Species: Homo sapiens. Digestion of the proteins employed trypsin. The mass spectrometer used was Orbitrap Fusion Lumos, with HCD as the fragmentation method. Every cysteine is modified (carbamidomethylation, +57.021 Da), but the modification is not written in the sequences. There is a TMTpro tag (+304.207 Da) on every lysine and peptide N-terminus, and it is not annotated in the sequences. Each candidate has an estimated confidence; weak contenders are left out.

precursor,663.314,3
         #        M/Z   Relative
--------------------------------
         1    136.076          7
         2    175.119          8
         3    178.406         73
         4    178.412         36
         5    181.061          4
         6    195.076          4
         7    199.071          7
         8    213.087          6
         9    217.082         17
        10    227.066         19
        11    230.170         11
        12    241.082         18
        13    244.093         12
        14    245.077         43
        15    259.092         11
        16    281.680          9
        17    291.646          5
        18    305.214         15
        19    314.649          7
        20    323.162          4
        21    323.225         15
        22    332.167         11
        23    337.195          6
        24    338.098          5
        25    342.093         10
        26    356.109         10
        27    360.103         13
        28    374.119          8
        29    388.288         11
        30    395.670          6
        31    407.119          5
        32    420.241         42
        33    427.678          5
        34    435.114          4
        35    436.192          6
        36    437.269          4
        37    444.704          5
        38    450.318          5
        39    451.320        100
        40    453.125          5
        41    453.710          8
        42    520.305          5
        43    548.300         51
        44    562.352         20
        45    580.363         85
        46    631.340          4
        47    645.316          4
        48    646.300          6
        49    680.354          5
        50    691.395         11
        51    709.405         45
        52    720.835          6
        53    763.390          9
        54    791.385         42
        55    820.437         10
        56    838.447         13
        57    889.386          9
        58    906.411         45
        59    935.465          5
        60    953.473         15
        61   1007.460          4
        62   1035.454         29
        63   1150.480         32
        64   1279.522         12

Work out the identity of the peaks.
mz,ion
451.320,y(1)
580.363,y(2)
709.405,y(3)
838.447,y(4)
953.473,y(5)
420.241,b(1)
548.300,b(2)
791.385,b(4)
906.411,b(5)
1035.454,b(6)
1150.480,b(7)
1279.522,b(8)
562.352,y(2)-H2O
281.680,y(2)-H2O²⁺
691.395,y(3)-H2O
820.437,y(4)-H2O
935.465,y(5)-H2O
645.316,b(3)-H2O
646.300,b(3)-NH3
889.386,b(5)-NH3
520.305,a(2)
763.390,a(4)
1007.460,a(6)
217.082,internal DE-CO
227.066,internal DE-H2O
241.082,internal EE-H2O
244.093,internal QD
245.077,internal DE
259.092,internal EE
342.093,internal DED-H2O
356.109,internal EDE-H2O
360.103,internal DED
374.119,internal EDE
305.214,intact tag

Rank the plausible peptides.
DQDQDEDEEEK
Match probability: 0.99

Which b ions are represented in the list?
b1, b2, b4, b5, b6, b7 and b8.

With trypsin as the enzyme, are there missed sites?
Missed cleavages: none.

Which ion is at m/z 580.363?
Peak at m/z 580.363, assigned y(2): the last 2 residues (EK), charge 1+.

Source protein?
General transcription factor IIF subunit 1 (GTF2F1, P35269), residues 184 to 194.